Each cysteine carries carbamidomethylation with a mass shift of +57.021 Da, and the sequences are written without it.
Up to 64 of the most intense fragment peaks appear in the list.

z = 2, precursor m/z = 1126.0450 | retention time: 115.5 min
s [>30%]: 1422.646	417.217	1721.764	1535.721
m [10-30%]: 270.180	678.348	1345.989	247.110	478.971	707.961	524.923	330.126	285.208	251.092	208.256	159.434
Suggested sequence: AVVM(+15.99)IGEIGGTAEEEAAEW(+31.99)IK - 35%; other - 65%
Neutral mass: 2250.075 Da
Ions assigned: 247.11 -> int VM(+15.99), 270.18 -> b3, 417.22 -> b4, 678.35 -> y5, 1422.65 -> y13, 1535.72 -> y14, 1721.76 -> y16

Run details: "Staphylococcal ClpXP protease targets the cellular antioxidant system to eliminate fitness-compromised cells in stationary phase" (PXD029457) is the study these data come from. The biological material was derived from Staphylococcus aureus. The digesting enzyme was trypsin. Note that the instrument was Orbitrap Fusion Lumos.